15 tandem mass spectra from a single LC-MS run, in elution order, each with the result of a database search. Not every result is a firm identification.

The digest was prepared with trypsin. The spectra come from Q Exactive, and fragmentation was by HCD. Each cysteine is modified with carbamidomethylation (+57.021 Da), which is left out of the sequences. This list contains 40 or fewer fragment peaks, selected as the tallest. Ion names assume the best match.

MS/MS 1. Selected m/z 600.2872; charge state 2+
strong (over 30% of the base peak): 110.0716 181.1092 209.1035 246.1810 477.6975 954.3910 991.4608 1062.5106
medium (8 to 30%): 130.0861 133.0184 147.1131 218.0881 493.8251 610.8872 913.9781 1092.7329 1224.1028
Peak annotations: 147.1131: y1 | 246.1810: y2 | 991.4608: y9 | 1062.5106: y10 | 209.1035: b2 | 954.3910: b9 | 477.6975: b9 2+ | 130.0861: y1-NH3 | 181.1092: a2 | 110.0716: immonium H
Plausible peptides: {"HAKDESGNDVK": "90%"}

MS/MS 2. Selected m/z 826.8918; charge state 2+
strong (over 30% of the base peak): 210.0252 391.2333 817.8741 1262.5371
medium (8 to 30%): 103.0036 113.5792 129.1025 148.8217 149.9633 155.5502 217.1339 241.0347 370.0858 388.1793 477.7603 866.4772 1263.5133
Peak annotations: 391.2333: y3 | 388.1793: b4 | 1262.5371: b13 | 129.1025: y1-H2O | 817.8741: precursor-H2O 2+
Plausible peptides: {"KGSDETGDGSEAKPFK": "60%"}

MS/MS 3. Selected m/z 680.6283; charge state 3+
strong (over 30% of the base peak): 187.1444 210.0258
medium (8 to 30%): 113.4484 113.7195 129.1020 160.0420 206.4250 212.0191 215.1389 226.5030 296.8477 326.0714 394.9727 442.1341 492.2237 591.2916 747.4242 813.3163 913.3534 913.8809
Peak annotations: 492.2237: y4 | 591.2916: y5 | 215.1389: b2 | 129.1020: y1-H2O | 187.1444: a2
Plausible peptides: {"TLAEADSCDNKEDVGCQK": "60%"}

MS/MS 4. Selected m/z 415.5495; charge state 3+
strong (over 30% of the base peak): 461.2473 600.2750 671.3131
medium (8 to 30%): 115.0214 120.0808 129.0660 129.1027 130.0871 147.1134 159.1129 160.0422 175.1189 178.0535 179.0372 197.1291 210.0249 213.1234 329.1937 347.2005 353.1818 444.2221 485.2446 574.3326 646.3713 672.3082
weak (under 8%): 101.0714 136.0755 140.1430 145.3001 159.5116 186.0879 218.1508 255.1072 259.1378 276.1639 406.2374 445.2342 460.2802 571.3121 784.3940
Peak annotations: 175.1189: y1 | 276.1639: y2 | 347.2005: y3 | 461.2473: y4 | 574.3326: y5 | 485.2446: b4 | 600.2750: b5 | 671.3131: b6 | 784.3940: b7 | 259.1378: y2-NH3 | 329.1937: y3-H2O | 444.2221: y4-NH3 | 255.1072: b2-NH3 | 186.0879: int NA
Plausible peptides: {"DRVNDALNATR": "99%"}

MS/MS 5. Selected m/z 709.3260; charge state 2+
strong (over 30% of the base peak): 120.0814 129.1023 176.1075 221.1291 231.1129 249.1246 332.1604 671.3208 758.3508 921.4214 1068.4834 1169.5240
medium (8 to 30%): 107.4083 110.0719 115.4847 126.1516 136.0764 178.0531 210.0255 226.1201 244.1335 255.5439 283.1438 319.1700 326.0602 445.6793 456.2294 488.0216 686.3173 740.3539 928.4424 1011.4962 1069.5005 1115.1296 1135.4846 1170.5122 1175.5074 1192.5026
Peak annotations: 319.1700: y3 | 456.2294: y4 | 671.3208: y6 | 758.3508: y7 | 921.4214: y8 | 1068.4834: y9 | 1169.5240: y10 | 249.1246: b2 | 740.3539: y7-H2O | 231.1129: b2-H2O | 332.1604: b3-H2O | 221.1291: a2 | 110.0719: immonium H | 120.0814: immonium F | 136.0764: immonium Y
Plausible peptides: {"FTTFYSSQHSGR": "99%"}

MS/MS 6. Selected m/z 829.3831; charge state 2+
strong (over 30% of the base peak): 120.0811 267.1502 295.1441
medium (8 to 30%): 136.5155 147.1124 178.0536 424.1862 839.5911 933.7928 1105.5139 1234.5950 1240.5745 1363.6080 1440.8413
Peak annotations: 147.1124: y1 | 1363.6080: y11 | 295.1441: b2 | 424.1862: b3 | 267.1502: a2 | 120.0811: immonium F
Plausible peptides: {"FFEEDDTQELKEK": "90%"}

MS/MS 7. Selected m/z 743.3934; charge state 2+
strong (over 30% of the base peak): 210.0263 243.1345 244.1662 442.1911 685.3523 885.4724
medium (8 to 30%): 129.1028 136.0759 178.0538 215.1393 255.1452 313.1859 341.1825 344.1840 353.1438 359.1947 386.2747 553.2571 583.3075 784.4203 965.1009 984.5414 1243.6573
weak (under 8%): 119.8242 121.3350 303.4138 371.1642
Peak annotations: 244.1662: y2 | 359.1947: y3 | 685.3523: y7 | 784.4203: y8 | 885.4724: y9 | 984.5414: y10 | 1243.6573: y13 | 243.1345: b2 | 344.1840: b3 | 129.1028: y1-H2O | 341.1825: y3-H2O | 583.3075: b6-H2O | 215.1393: a2
Plausible peptides: {"IETGTVTVPAGTDPK": "99%"}

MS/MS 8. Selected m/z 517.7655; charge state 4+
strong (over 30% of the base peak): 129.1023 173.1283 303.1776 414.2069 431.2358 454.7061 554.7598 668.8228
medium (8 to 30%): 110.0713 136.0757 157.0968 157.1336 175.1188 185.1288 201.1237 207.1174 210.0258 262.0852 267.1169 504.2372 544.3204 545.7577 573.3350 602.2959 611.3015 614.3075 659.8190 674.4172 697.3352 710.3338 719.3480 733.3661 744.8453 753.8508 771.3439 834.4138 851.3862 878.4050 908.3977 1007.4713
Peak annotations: 175.1188: y1 | 303.1776: y3 | 431.2358: y4 | 544.3204: y5 | 771.3439: b6 | 908.3977: b7 | 454.7061: b7 2+ | 1007.4713: b8 | 504.2372: b8 2+ | 554.7598: b9 2+ | 611.3015: b10 2+ | 668.8228: b11 2+ | 719.3480: b12 2+ | 414.2069: y4-NH3 | 545.7577: b9-H2O 2+ | 602.2959: b10-H2O 2+ | 659.8190: b11-H2O 2+ | 710.3338: b12-H2O 2+ | 753.8508: b13-H2O 2+ | 262.0852: a2 | 173.1283: int VT-CO | 201.1237: int VT | 110.0713: immonium H
Plausible peptides: {"ECREPVHVTLDTSLQGAR": "90%"}

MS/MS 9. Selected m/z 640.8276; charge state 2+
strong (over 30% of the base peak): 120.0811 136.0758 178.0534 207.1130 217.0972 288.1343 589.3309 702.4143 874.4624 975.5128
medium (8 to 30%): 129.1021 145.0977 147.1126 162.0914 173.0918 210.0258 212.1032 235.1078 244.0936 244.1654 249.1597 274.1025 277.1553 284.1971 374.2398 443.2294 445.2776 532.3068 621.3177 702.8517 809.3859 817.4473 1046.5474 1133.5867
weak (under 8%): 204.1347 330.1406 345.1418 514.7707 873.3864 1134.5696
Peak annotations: 147.1126: y1 | 374.2398: y3 | 445.2776: y4 | 532.3068: y5 | 589.3309: y6 | 702.4143: y7 | 817.4473: y8 | 874.4624: y9 | 975.5128: y10 | 1046.5474: y11 | 1133.5867: y12 | 235.1078: b2 | 129.1021: y1-H2O | 514.7707: y11-H2O 2+ | 217.0972: b2-H2O | 288.1343: b3-H2O | 207.1130: a2 | 145.0977: int AT-CO | 173.0918: int AT | 274.1025: int TGD | 330.1406: int GSAN | 345.1418: int ATGD | 120.0811: immonium F
Plausible peptides: {"FSATGDIGSANIK": "99%"}

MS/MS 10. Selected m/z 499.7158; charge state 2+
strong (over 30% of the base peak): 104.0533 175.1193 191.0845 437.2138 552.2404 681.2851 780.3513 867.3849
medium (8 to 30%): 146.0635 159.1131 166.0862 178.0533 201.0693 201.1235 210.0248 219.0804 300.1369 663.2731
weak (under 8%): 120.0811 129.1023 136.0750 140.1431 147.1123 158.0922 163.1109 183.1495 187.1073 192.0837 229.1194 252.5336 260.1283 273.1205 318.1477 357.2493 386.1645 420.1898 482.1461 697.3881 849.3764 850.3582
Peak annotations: 175.1193: y1 | 437.2138: y3 | 552.2404: y4 | 681.2851: y5 | 780.3513: y6 | 867.3849: y7 | 219.0804: b2 | 318.1477: b3 | 158.0922: y1-NH3 | 273.1205: y2-NH3 | 420.1898: y3-NH3 | 663.2731: y5-H2O | 849.3764: y7-H2O | 850.3582: y7-NH3 | 201.0693: b2-H2O | 300.1369: b3-H2O | 191.0845: a2 | 159.1131: int SV-CO | 187.1073: int SV | 201.1235: int VE-CO | 229.1194: int VE | 104.0533: immonium M | 120.0811: immonium F
Plausible peptides: {"MSVEDFDR": "99%"}

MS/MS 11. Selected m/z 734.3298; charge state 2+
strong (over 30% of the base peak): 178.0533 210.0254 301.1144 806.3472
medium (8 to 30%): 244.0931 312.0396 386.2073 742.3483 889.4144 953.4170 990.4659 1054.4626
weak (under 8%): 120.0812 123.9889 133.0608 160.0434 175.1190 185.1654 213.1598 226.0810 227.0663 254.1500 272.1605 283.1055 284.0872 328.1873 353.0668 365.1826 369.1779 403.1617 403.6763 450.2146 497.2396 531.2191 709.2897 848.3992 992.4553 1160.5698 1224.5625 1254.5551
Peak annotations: 175.1190: y1 | 450.2146: y3 | 709.2897: y6 | 806.3472: y7 | 403.6763: y7 2+ | 953.4170: y8 | 1054.4626: y9 | 1224.5625: y11 | 244.0931: b2 | 301.1144: b3 | 889.4144: y8-CH4SO | 990.4659: y9-CH4SO | 1160.5698: y11-CH4SO | 226.0810: b2-H2O | 227.0663: b2-NH3 | 283.1055: b3-H2O | 284.0872: b3-NH3 | 497.2396: b5-H2O | 742.3483: b7-NH3 | 254.1500: int GIT-H2O | 272.1605: int GIT | 120.0812: immonium F
Plausible peptides: {"DQGITFPSGDM(ox)QR": "99%"}

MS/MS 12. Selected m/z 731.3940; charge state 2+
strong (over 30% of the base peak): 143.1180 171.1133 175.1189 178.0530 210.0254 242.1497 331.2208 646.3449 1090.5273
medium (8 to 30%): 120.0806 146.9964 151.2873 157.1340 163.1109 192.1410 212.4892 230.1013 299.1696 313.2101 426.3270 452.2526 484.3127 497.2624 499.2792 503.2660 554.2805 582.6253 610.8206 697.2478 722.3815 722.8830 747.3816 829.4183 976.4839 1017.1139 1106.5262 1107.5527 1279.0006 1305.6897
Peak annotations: 175.1189: y1 | 331.2208: y2 | 747.3816: y6 | 497.2624: y8 2+ | 1107.5527: y9 | 554.2805: y9 2+ | 610.8206: y10 2+ | 646.3449: y11 2+ | 171.1133: b2 | 242.1497: b3 | 313.2101: y2-H2O | 499.2792: y4-H2O | 829.4183: y7-NH3 | 976.4839: y8-NH3 | 1090.5273: y9-NH3 | 452.2526: b5-NH3 | 143.1180: a2 | 722.3815: precursor-H2O 2+ | 722.8830: precursor-NH3 2+ | 299.1696: int AIN | 120.0806: immonium F
Plausible peptides: {"GIAINFVTEADRR": "99%"}

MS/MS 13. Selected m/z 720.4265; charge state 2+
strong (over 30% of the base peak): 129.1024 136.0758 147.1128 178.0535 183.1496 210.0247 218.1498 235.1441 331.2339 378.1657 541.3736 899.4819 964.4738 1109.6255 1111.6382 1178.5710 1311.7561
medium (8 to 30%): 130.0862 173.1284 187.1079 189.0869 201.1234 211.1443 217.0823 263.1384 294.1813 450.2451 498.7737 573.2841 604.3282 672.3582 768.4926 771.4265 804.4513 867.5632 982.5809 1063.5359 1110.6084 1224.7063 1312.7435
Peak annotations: 147.1128: y1 | 218.1498: y2 | 331.2339: y3 | 541.3736: y5 | 768.4926: y7 | 867.5632: y8 | 982.5809: y9 | 1111.6382: y10 | 1224.7063: y11 | 1311.7561: y12 | 573.2841: b5 | 672.3582: b6 | 771.4265: b7 | 899.4819: b8 | 450.2451: b8 2+ | 498.7737: b9 2+ | 1109.6255: b10 | 129.1024: y1-H2O | 130.0862: y1-NH3 | 201.1234: y2-NH3 | 183.1496: int PI-CO | 211.1443: int PI
Plausible peptides: {"KSLEDVVQPIIAK": "99%"}
Further peaks fit a co-eluting peptide: YVDVCSISELQK [z=2] - 263.1384: b2 | 378.1657: b3 | 604.3282: y5 | 804.4513: y7 | 964.4738: y8 | 1178.5710: y10

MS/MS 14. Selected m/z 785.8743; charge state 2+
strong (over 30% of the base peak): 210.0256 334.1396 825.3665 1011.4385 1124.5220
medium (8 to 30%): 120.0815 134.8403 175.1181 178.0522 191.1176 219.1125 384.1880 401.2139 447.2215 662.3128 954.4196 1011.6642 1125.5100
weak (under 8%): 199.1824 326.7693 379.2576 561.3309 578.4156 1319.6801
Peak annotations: 175.1181: y1 | 401.2139: y3 | 662.3128: y6 | 825.3665: y7 | 954.4196: y8 | 1011.4385: y9 | 1124.5220: y10 | 219.1125: b2 | 334.1396: b3 | 447.2215: b4 | 384.1880: y3-NH3 | 191.1176: a2 | 120.0815: immonium F
Plausible peptides: {"AFDLLGEYSSSPER": "99%"}

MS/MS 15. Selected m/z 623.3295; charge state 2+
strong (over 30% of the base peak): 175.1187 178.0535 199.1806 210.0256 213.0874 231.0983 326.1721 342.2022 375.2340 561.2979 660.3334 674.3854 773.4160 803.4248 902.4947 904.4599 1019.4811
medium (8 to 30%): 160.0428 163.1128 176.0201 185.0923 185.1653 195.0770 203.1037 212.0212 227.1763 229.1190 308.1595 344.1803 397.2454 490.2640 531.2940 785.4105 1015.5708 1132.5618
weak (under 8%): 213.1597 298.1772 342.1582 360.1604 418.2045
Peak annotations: 175.1187: y1 | 418.2045: y3 | 531.2940: y4 | 660.3334: y5 | 773.4160: y6 | 904.4599: y7 | 1019.4811: y8 | 1132.5618: y9 | 227.1763: b2 | 342.2022: b3 | 199.1806: a2 | 360.1604: int LDM
Plausible peptides: {"LLDMLEIQDR": "99%"}
Further peaks fit a co-eluting peptide: ETIVEIADSIR [z=2] - 231.0983: b2 | 344.1803: b3 | 375.2340: y3 | 490.2640: y4 | 561.2979: y5 | 674.3854: y6 | 803.4248: y7 | 902.4947: y8